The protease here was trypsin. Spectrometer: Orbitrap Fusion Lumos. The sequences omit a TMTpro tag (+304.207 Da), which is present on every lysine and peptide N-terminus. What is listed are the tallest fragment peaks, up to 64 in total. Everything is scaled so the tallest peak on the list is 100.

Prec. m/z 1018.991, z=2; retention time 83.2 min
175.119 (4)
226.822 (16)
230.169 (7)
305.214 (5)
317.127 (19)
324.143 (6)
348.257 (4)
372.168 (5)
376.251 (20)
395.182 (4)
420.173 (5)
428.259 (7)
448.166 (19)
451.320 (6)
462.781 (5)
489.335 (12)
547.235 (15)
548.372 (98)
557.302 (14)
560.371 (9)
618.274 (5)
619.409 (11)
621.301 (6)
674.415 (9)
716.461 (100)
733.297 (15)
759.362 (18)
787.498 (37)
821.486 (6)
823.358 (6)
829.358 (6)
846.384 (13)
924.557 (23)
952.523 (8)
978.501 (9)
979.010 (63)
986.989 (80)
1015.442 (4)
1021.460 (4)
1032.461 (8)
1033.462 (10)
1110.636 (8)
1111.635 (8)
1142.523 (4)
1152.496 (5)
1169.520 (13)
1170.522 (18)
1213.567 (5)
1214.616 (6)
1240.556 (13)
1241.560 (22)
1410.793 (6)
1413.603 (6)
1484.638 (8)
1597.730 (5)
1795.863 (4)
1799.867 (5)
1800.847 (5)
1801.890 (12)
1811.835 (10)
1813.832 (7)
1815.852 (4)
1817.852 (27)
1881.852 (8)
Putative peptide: ALANFMFDSDEAM(+15.99)VR (probable)
Mods: oxidation on M13
Elemental formula: C82[13C]7H138N20[15N]2O28S2
Calculated monoisotopic mass: 2035.9668 Da
Intensity explained: 26%
Bonds covered: 9 of 14
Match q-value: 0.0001
Measured neutral mass: 2035.967 Da
Annotation:
y1	175.119
tag ion	305.214
a1	348.257
b1	376.251
y4-64	428.259
b2	489.335
y5-64	557.302
b3	560.371
y5	621.301
b4	674.415
y7-64	759.362
b5	821.486
y7	823.358
b6	952.523
precursor-64^2	986.989
y9-64	1021.460
y10-64	1152.496
b8	1214.616
y12-64	1413.603
y13-64	1484.638
y14-64	1597.730